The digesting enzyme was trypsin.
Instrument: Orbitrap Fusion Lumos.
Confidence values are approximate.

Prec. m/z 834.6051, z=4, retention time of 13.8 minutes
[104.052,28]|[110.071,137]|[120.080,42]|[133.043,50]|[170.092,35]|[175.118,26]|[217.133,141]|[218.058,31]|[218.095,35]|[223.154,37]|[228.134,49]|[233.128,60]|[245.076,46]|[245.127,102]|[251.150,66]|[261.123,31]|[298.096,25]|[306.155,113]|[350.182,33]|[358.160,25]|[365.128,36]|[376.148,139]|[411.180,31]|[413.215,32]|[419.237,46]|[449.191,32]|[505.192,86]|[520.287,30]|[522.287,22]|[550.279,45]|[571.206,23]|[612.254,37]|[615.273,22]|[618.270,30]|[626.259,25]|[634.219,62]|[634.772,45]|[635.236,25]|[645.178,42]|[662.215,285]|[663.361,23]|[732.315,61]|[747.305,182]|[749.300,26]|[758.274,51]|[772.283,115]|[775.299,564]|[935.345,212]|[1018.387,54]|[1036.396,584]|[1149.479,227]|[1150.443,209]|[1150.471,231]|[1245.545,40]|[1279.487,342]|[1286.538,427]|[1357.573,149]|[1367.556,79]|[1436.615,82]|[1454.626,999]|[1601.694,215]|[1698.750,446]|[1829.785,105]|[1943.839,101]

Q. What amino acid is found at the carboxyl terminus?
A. R, that is, arginine.

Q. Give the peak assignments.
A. 175.118 -> y1 +R; 449.191 -> y3 +NC[+57.0215]; 612.254 -> y4 +Y; 772.283 -> y5 +C[+57.0215]; 935.345 -> y6 +Y; 1036.396 -> y7 +T; 1149.479 -> y8 +L; 1286.538 -> y9 +H; 1357.573 -> y10 +A; 1454.626 -> y11 +P; 1601.694 -> y12 +F; 1698.750 -> y13 +P; 1829.785 -> y14 +M; 1943.839 -> y15 +N; 218.058 -> b2 +C[+57.0215]G; 365.128 -> b3 +F; 662.215 -> b5 +C[+57.0215]H; 775.299 -> b6 +I; 1150.443 -> b9 +PYD; 1279.487 -> b10 +E; 1018.387 -> y7-H2O; 634.772 -> y9-H2O++; 1436.615 -> y11-H2O; 133.043 -> a1; 634.219 -> a5; 747.305 -> a6; 217.133 -> int PF-CO; 223.154 -> int HI-CO; 228.134 -> int LN; 233.128 -> int PY-CO; 245.076 -> int DE; 245.127 -> int PF; 251.150 -> int HI; 261.123 -> int PY; 298.096 -> int C[+57.0215]H; 306.155 -> int PAH; 358.160 -> int DEL; 376.148 -> int PYD; 411.180 -> int C[+57.0215]HI; 413.215 -> int PFPA; 419.237 -> int PAHL; 505.192 -> int PYDE; 520.287 -> int PAHLT; 550.279 -> int PFPAH; 663.361 -> int PFPAHL; 732.315 -> int PYDELN; 104.052 -> imm M; 110.071 -> imm H; 120.080 -> imm F

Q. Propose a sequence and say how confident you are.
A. C[+57.0215]GFC[+57.0215]HIPYDELNMPFPAHLTYC[+57.0215]YNC[+57.0215]R
Assignment confidence: 99%
Next best: none

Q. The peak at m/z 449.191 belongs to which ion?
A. The signal at m/z 449.191 corresponds to y3, namely the last 3 residues (NCR), charge 1+.

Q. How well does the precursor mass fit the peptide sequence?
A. By calculation the m/z is 834.6052, which means an error of -0.1 ppm.

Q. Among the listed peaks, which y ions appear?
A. y1, y3, y4, y5, y6, y7, y8, y9, y10, y11, y12, y13, y14 and y15.

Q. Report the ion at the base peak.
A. Peak at m/z 1454.626, assigned y11: the last 11 residues (PAHLTYCYNCR), charge 1+.